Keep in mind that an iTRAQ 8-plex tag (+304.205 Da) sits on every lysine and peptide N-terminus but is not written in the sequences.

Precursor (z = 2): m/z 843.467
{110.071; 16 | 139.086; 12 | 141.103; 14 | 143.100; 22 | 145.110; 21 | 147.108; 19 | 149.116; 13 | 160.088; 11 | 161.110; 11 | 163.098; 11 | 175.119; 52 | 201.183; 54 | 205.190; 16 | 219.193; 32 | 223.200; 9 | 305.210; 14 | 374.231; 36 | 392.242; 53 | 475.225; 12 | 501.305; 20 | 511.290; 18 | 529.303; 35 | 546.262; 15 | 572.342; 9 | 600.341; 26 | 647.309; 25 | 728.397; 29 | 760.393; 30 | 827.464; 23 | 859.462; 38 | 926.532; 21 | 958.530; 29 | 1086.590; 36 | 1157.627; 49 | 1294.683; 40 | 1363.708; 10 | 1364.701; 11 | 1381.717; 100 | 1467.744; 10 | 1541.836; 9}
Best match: SHAQVVLTAGNER (0.99)
Chemical formula: C64[13C]7H120N23[15N]O23
Theoretical neutral mass: 1684.9163 Da
Intensity explained: 58%
Precursor neutral mass: 1684.919 Da
Order not fixed by the main ion series: G10-E12
Marked peaks:
* 392.242 = b1+
* 175.119 = y1+
* 1157.627 = y11+
* 1294.683 = y12+
* 859.462 = y8+
* 1086.590 = y10+
* 529.303 = b2+
* 760.393 = y7+
* 728.397 = b4+
* 958.530 = y9+
* 600.341 = b3+
* 647.309 = y6+
* 827.464 = b5+
* 926.532 = b6+
* 501.305 = a2+
* 511.290 = b2-H2O+
* 110.071 = immonium H
* 546.262 = y5+
* 305.210 = whole tag
* 475.225 = y4+
* 572.342 = a3+

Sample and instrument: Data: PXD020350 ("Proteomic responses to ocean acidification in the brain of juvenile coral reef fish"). The biological material was derived from Acanthochromis polyacanthus. Sample conditions: material: whole brain; time: juvenile, 5 weeks old; extract: protein, tryptic peptides, SCX fractionated; mixed channels: control and elevated CO2 (short-term, long-term, inter-generational) for sensitive and tolerant parental phenotypes. Protein digestion was performed with trypsin. Data were collected on Q Exactive HF.